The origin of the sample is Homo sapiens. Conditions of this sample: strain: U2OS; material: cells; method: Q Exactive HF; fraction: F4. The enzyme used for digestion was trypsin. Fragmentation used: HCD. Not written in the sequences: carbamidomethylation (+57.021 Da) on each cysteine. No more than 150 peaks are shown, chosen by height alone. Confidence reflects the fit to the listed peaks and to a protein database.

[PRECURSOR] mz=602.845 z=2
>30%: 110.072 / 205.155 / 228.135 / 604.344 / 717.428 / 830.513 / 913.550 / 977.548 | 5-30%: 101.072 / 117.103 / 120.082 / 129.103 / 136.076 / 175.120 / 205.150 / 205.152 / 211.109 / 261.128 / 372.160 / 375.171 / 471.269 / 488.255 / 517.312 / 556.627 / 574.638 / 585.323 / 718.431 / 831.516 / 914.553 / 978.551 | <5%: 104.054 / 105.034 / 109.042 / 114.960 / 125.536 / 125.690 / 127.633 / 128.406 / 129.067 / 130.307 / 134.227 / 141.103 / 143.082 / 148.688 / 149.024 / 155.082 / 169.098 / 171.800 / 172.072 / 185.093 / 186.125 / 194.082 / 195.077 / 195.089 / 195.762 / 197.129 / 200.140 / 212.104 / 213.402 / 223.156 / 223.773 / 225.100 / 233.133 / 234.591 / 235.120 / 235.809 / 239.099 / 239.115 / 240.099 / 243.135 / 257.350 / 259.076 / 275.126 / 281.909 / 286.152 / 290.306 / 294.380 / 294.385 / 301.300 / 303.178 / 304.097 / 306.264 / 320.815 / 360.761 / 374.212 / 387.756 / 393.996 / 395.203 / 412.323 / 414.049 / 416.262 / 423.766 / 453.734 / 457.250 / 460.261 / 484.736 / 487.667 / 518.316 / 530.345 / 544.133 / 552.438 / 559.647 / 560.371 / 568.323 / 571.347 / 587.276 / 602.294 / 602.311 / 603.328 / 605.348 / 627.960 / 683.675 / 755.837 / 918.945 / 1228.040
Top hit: VQM(+15.99)LISTLQR
Estimated probability: 0.99
Could also be: none
Modifications: oxidation on M3; Molecular formula: C51H93N15O16S; Explained intensity: 47%; Bonds covered: 7 of 9; Organism: Homo sapiens; Observed mass: 1203.675 Da
Labelled peaks:
ion	m/z
y1+	175.120
y2+	303.178
y3+	416.262
y4+	517.312
y6+	717.428
y7+	830.513
y8+	977.548
b2+	228.135
b3+	375.171
b4+	488.255
y2-NH3+	286.152
y8-CH4SO+	913.550
b2-NH3+	211.109
a2+	200.140
a4+	460.261
int. M(+15.99)L-CO	233.133
int. M(+15.99)L	261.128
int. M(+15.99)LI	374.212
imm(Q)	101.072
imm(M)	104.054
y4+ isotope	518.316
y6+ isotope	718.431
y7+ isotope	831.516
y8-CH4SO+ isotope	914.553
y8+ isotope	978.551